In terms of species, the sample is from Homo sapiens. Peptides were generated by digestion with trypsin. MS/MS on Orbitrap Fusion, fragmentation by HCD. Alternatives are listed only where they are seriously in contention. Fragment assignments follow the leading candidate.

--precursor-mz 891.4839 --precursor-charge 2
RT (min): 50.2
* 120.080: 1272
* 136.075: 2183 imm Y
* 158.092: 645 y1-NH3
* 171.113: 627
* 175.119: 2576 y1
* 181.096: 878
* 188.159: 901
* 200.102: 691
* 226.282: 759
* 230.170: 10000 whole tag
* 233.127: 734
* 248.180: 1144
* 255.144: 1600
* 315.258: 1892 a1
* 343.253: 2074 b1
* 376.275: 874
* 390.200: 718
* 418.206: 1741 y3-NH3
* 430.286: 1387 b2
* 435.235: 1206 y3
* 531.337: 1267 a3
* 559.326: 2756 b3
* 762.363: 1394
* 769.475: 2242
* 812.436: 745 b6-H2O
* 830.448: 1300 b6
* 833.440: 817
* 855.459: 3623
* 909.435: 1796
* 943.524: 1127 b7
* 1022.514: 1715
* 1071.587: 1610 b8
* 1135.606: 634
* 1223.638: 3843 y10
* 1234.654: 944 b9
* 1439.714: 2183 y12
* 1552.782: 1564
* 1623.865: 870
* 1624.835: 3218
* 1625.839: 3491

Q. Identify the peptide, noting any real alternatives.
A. {"[TMT6plex]-LSEPSSLQYLPYR": "confident, 99%"}

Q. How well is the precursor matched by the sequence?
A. Using the theoretical m/z of 891.4854, one obtains an error of -1.7 ppm.

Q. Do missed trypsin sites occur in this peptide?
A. Count: 0.

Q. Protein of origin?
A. 3-hydroxy-3-methylglutaryl-coenzyme A reductase (HMGCR, P04035), residues 503 to 515.